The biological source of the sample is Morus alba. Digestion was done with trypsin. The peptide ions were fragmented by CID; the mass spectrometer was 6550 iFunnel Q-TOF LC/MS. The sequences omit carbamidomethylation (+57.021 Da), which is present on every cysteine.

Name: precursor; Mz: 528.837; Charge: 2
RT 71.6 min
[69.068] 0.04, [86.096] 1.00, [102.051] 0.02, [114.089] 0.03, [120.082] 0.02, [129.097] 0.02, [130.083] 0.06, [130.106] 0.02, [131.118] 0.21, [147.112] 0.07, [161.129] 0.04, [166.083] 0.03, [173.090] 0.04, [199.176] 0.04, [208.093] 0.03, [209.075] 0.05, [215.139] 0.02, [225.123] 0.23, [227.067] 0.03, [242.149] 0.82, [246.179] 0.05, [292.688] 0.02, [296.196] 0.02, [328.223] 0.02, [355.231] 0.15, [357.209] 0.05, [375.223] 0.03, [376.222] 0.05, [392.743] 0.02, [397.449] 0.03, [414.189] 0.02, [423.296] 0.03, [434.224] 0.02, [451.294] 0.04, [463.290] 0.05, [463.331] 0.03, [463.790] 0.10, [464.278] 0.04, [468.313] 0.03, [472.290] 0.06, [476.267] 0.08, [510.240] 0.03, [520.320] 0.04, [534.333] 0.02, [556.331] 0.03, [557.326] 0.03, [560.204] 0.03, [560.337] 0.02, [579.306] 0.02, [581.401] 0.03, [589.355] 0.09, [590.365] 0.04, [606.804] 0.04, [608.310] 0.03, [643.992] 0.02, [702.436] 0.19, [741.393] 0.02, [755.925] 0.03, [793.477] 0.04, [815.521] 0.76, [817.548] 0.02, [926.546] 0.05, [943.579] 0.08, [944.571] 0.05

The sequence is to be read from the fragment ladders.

Precursor record: m/z 528.837 | charge 2+ | neutral mass 1055.659 Da.

y ladder as read from the C-terminus, with water plus a proton (19.018) as the base:
y1 147.112: +128.094 = K
y2 246.179: +99.067 = V
y3 375.223: +129.044 = E
y4 476.267: +101.044 = T
y5 589.355: +113.088 = L/I
y6 702.436: +113.081 = L/I
y7 815.521: +113.085 = L/I
y8 943.579: +128.058 = Q
MH+ - last y ion: 113.09 = L/I

The b series goes from the N-terminus, and its starting value is a proton (1.007):
b2 242.149: +241.142 = perhaps L/I + Q (order unknown)
b3 355.231: +113.082 = L/I
b4 468.313: +113.082 = L/I
b5 581.401: +113.088 = L/I

Match = IQLLLTEVK, mass (calc.) = 1055.659 Da. These steps cannot tell L from I.

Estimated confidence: 99%
Identified fragments:
86.10: L/I immonium
147.11: y1+
215.14: internal LT
225.12: b2-NH3+
242.15: b2+
246.18: y2+
328.22: internal LLT
355.23: b3+
357.21: y3-H2O+
375.22: y3+
451.29: b4-NH3+
463.29: y8-H2O++
468.31: b4+
472.29: y8++
476.27: y4+
520.32: p-NH3++
581.40: b5+
589.36: y5+
702.44: y6+
793.48: b7-H2O+
815.52: y7+
926.55: y8-NH3+
943.58: y8+